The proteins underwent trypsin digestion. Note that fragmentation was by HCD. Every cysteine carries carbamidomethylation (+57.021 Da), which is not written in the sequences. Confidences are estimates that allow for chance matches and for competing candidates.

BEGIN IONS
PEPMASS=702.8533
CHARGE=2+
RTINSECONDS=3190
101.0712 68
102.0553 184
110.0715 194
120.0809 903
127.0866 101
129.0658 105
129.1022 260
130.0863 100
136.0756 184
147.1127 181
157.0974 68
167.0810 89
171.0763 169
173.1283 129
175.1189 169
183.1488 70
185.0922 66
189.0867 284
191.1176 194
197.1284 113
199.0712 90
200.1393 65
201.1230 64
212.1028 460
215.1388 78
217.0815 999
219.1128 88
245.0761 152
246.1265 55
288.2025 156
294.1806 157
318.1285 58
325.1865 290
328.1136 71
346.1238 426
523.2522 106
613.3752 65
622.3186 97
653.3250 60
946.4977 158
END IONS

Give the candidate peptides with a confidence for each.
  TDEIPNIVNDFK | 0.99

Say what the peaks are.
- 102.0553: Imm-E
- 120.0809: Imm-F
- 129.1022: y1-H2O
- 130.0863: y1-NH3
- 147.1127: y1
- 189.0867: a2
- 199.0712: b2-H2O
- 212.1028: int(PN)
- 217.0815: b2
- 245.0761: int(DE)
- 294.1806: y2
- 318.1285: a3
- 325.1865: int(IPN)
- 328.1136: b3-H2O
- 346.1238: b3
- 523.2522: y4
- 622.3186: y5
- 653.3250: int(PNIVND)
- 946.4977: y8

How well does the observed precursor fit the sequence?
-0.9 ppm, based on a calculated m/z of 702.8539.

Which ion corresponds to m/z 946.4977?
m/z 946.4977: y8, the last 8 residues (PNIVNDFK), charge 1+.